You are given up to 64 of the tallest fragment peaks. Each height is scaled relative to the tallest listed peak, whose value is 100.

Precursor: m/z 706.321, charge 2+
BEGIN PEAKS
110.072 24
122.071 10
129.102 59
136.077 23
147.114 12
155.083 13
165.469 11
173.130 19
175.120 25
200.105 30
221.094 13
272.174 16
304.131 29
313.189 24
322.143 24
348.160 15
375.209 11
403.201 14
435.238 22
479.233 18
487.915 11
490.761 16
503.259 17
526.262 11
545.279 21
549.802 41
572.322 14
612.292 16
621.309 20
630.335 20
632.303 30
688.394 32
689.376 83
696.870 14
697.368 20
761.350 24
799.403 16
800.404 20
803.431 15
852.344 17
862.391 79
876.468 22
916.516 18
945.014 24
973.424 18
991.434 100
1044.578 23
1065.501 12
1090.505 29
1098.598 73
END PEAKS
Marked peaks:
175.120: y1 +R
503.259: y4 +EAQ
632.303: y5 +E
761.350: y6 +E
862.391: y7 +T
991.434: y8 +E
1090.505: y9 +V
221.094: b2 +GY
322.143: b3 +T
973.424: y8-H2O
304.131: b3-H2O
403.201: b4-H2O
136.077: immonium Y
Top hit: GYTVETEEEAQR (99%)
Monoisotopic mass: 1410.6263 Da; Share of listed intensity explained: 34%; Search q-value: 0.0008; Protein: Acetolactate synthase (SAMN02745219_01101, A0A1M6E5D1); Residues whose order the peaks leave open: G1-Y2, E9-Q11

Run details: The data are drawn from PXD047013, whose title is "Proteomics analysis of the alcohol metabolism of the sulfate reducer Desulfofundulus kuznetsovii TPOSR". Species: Desulfofundulus sp. TPOSR. Sample details: strain: TPOSR (DSM 110707); genome: GCF_011393055.1; material: cells; treatment: lactate (20 mM) as electron donor; time: mid-exponential phase. The protease used was trypsin. Spectra were acquired by HCD fragmentation; the instrument was Orbitrap Exploris 480.